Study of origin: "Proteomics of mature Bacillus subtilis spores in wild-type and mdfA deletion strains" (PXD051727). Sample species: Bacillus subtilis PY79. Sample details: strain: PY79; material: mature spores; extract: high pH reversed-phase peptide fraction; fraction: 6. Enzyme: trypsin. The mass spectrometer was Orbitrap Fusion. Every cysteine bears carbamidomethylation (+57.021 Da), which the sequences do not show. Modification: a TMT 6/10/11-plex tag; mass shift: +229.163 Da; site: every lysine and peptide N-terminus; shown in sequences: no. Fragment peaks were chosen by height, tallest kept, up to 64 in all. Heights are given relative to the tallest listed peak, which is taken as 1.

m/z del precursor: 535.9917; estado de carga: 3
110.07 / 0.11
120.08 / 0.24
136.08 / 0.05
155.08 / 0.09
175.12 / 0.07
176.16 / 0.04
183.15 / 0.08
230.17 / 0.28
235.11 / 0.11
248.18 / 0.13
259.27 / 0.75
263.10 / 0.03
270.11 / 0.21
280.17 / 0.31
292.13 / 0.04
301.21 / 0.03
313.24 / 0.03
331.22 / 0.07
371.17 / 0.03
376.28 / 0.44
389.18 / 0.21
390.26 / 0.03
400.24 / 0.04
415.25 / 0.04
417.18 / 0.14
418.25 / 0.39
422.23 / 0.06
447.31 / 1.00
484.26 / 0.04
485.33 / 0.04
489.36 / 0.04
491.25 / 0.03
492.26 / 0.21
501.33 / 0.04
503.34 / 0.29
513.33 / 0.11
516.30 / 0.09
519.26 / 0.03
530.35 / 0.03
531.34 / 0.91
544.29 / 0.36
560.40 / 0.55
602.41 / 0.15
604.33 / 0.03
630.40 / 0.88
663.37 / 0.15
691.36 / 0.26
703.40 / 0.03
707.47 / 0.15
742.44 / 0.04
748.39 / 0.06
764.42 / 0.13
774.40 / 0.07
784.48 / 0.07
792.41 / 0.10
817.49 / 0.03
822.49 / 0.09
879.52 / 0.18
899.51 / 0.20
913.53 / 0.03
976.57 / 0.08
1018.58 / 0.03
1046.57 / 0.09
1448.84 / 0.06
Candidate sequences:
- TSIVPGN[+0.9840]FIAK 99%
Monoisotopic mass: 1604.9543 Da; Precursor error: -0.7 ppm; Observed mass: 1604.953 Da; Order taken from the database: none
Labelled peaks:
110.07 / 0.11 = ?
120.08 / 0.24 = immonium F
136.08 / 0.05 = ?
155.08 / 0.09 = int(PG)
175.12 / 0.07 = ?
176.16 / 0.04 = ?
183.15 / 0.08 = ?
230.17 / 0.28 = cleaved tag
235.11 / 0.11 = int(N[+0.9840]F-CO)
248.18 / 0.13 = ?
259.27 / 0.75 = ?
263.10 / 0.03 = int(N[+0.9840]F)
270.11 / 0.21 = int(PGN[+0.9840])
280.17 / 0.31 = ?
292.13 / 0.04 = ?
301.21 / 0.03 = ?
313.24 / 0.03 = ?
331.22 / 0.07 = b1
371.17 / 0.03 = ?
376.28 / 0.44 = y1
389.18 / 0.21 = ?
390.26 / 0.03 = a2
400.24 / 0.04 = b2-H2O
415.25 / 0.04 = ?
417.18 / 0.14 = int(PGN[+0.9840]F)
418.25 / 0.39 = b2
422.23 / 0.06 = ?
447.31 / 1.00 = y2
484.26 / 0.04 = ?
485.33 / 0.04 = ?
489.36 / 0.04 = ?
491.25 / 0.03 = ?
492.26 / 0.21 = ?
501.33 / 0.04 = ?
503.34 / 0.29 = a3
513.33 / 0.11 = b3-H2O
516.30 / 0.09 = ?
519.26 / 0.03 = ?
530.35 / 0.03 = ?
531.34 / 0.91 = b3
544.29 / 0.36 = ?
560.40 / 0.55 = y3
602.41 / 0.15 = a4
604.33 / 0.03 = ?
630.40 / 0.88 = b4
663.37 / 0.15 = ?
691.36 / 0.26 = ?
703.40 / 0.03 = ?
707.47 / 0.15 = y4
742.44 / 0.04 = ?
748.39 / 0.06 = ?
764.42 / 0.13 = ?
774.40 / 0.07 = ?
784.48 / 0.07 = b6
792.41 / 0.10 = ?
817.49 / 0.03 = ?
822.49 / 0.09 = y5
879.52 / 0.18 = y6
899.51 / 0.20 = b7
913.53 / 0.03 = ?
976.57 / 0.08 = y7
1018.58 / 0.03 = a8
1046.57 / 0.09 = b8
1448.84 / 0.06 = ?